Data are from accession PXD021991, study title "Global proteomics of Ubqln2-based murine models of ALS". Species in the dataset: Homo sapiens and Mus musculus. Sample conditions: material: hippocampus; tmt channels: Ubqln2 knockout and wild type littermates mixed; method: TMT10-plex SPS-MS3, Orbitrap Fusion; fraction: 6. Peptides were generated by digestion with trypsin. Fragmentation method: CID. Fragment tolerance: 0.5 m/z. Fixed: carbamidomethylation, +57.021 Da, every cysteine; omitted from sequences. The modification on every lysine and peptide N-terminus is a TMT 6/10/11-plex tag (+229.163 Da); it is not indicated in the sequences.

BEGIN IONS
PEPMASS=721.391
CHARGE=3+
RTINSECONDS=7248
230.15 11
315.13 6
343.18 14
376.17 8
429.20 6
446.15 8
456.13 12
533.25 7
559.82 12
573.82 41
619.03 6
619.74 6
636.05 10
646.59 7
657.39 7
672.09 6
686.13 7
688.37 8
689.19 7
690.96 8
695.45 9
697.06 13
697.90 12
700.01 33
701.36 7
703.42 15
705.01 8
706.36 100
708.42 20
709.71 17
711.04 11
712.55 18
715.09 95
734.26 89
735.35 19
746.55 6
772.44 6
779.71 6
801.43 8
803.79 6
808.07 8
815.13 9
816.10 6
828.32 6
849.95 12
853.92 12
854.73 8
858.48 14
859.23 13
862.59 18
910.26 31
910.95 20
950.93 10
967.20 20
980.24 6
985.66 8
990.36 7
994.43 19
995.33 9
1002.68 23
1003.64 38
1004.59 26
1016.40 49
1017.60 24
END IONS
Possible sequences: {"ILYDQAGRPSLWSPSSR": "99%"}
Molecular formula: C94[13C]4H153N26[15N]O28 | Matched intensity: 45% | Bond coverage: 11 of 16 | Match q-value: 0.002 | Observed mass: 2161.151 Da | Residues whose order the peaks leave open: A6-G7, P9-W12, P14-S15
Annotation: y4 (446.15) | y5 (533.25) | y9 (1016.40) | y13 2+ (715.09) | y14 2+ (772.44) | y15 2+ (853.92) | y16 2+ (910.26) | b1 (343.18) | b2 (456.13) | b4 (734.26) | b5 (862.59) | b7 (990.36) | b8 2+ (573.82) | b13 2+ (859.23) | b15 2+ (950.93) | b16 2+ (994.43) | y4-NH3 (429.20) | y6-H2O (701.36) | b13-H2O 2+ (849.95) | b16-H2O 2+ (985.66) | a1 (315.13) | b4 isotope (735.35)